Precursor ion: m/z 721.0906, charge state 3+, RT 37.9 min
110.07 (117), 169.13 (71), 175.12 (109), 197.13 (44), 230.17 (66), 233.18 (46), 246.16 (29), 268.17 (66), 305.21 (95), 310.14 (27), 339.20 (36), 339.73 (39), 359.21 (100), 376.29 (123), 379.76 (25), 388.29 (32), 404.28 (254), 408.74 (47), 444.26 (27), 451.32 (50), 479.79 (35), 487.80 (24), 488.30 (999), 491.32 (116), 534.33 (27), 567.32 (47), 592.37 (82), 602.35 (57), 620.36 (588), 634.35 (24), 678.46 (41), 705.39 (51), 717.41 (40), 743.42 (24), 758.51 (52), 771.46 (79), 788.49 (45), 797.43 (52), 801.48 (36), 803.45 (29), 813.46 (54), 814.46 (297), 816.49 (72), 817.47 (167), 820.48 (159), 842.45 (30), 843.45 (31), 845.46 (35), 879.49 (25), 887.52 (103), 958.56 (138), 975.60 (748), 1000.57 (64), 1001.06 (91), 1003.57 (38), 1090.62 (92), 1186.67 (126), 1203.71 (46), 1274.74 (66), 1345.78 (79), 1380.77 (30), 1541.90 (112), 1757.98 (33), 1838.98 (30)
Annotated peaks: 169.13 = int. PV-CO, 175.12 = y1+, 197.13 = int. PV, 246.16 = y2+, 268.17 = int. PVA, 305.21 = whole tag, 339.20 = int. PVAA, 339.73 = y3++, 376.29 = a1+, 404.28 = b1+, 479.79 = y6-NH3++, 488.30 = y6++, 491.32 = b2+, 567.32 = int. PVAALD, 592.37 = a3+, 620.36 = b3+, 678.46 = y3+, 717.41 = b4+, 771.46 = y12++, 788.49 = a5+, 801.48 = int. PAEK[TMTpro]A, 816.49 = b5+, 879.49 = y14++, 887.52 = b6+, 958.56 = b7+, 975.60 = y6+, 1090.62 = y7+, 1186.67 = b9+, 1203.71 = y8+, 1274.74 = y9+, 1345.78 = y10+, 1541.90 = y12+, 1757.98 = y14+
Best hit: [TMTpro]-VSEPVAALDPAEK[TMTpro]AR, 99%
Modified residues: a TMTpro tag on the N-terminus and a TMTpro tag on K13
Intensity explained: 71%
Bond coverage: 12 of 14
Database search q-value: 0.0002
Source protein: Myomesin-1 (Myom1, Q62234)
Precursor neutral mass: 2160.250 Da

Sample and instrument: Sample: Mus musculus. Sample details: material: heart tissue; fraction: 31. Proteins were cut into peptides with trypsin. The mass spectrometer used was Q Exactive HF, with HCD as the fragmentation method.